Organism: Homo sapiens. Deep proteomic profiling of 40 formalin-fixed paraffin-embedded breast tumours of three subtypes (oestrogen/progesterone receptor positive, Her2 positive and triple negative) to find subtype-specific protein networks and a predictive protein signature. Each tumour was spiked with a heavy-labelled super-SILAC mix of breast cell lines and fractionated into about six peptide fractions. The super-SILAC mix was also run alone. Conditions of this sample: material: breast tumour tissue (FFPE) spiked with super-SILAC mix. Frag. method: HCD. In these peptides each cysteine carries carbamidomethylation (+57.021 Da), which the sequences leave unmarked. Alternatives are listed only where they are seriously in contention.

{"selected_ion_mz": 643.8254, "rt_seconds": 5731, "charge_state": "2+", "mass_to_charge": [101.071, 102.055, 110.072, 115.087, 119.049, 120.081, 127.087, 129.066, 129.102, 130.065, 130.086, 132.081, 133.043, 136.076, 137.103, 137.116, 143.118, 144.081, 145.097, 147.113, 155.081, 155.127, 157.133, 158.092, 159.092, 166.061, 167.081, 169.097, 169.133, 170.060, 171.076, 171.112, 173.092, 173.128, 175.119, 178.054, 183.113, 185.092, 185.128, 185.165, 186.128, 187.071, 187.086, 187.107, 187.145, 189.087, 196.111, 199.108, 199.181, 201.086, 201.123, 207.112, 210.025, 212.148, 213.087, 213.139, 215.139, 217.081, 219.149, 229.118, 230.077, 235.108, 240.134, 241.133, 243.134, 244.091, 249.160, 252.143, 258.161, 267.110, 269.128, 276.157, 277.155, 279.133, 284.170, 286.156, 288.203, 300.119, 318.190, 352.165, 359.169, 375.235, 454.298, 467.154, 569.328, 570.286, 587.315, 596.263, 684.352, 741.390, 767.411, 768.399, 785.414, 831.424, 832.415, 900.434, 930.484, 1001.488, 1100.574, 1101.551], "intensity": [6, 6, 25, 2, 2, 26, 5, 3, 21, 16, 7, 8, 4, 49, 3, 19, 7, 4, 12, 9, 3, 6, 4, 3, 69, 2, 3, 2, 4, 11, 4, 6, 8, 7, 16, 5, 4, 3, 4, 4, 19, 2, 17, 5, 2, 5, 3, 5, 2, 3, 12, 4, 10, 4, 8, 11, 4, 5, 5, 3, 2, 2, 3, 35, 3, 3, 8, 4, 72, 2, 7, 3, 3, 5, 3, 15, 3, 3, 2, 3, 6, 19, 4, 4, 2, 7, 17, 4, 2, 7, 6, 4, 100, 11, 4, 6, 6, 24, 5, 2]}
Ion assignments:
ion	m/z
y1-NH3	158.092
imm(W)	159.092
y1	175.119
a2	258.161
b2	286.156
y2	288.203
int PDS	300.119
y3	375.235
y5-NH3	570.286
y5	587.315
y7-H2O	767.411
y7	785.414
y8	900.434
y9	1001.488
Proposed peptides:
1) WVTDPTPDSLR | 0.99
Elemental formula: C57H87N15O19
Explained intensity: 38%
Order taken from the database: W1-V2, P5-T6, P7-D8